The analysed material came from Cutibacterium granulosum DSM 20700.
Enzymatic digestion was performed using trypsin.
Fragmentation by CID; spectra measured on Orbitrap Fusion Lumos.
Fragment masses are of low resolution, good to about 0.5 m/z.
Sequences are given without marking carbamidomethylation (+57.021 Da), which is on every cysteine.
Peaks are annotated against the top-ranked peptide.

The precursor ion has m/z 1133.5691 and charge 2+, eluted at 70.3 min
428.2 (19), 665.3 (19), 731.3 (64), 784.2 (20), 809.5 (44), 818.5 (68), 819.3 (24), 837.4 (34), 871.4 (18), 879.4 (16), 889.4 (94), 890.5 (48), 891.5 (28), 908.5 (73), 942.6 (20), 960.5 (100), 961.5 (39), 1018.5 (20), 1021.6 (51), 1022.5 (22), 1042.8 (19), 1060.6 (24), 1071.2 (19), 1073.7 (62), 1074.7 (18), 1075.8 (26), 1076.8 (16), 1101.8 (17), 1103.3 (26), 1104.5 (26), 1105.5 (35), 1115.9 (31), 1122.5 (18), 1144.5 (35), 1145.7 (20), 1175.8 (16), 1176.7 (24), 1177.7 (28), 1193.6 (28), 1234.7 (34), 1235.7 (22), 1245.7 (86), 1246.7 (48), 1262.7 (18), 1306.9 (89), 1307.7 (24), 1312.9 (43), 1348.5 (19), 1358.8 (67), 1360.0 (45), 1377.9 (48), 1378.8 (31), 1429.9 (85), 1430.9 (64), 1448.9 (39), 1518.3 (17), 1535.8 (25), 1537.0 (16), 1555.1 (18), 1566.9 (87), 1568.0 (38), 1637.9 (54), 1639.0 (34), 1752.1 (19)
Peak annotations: 428.2 (b5-NH3+) | 731.3 (y6+) | 784.2 (y15++) | 818.5 (y7+) | 819.3 (y7+ isotope) | 837.4 (b9+) | 871.4 (y8-H2O+) | 889.4 (y8+) | 890.5 (y8+ isotope) | 908.5 (b10+) | 942.6 (y9-H2O+) | 960.5 (y9+) | 961.5 (y9+ isotope) | 1021.6 (b11+) | 1022.5 (b11+ isotope) | 1073.7 (y10+) | 1074.7 (y10+ isotope) | 1144.5 (y11+) | 1145.7 (y11+ isotope) | 1175.8 (b13-H2O+) | 1176.7 (b13-NH3+) | 1193.6 (b13+) | 1245.7 (y12+) | 1246.7 (y12+ isotope) | 1306.9 (b14+) | 1358.8 (y13+) | 1360.0 (y13+ isotope) | 1377.9 (b15+) | 1378.8 (b15+ isotope) | 1429.9 (y14+) | 1430.9 (y14+ isotope) | 1448.9 (b16+) | 1535.8 (b17+) | 1566.9 (y15+) | 1568.0 (y15+ isotope) | 1637.9 (y16+) | 1639.0 (y16+ isotope)
Suggested sequence: DNSGAAIAHAITALAASPALCDR 99%
Modifications: only the fixed ones | Chemical formula: C94H156N30O33S | Calculated mass: 2265.1172 Da | Species: Cutibacterium granulosum | Observed mass: 2265.124 Da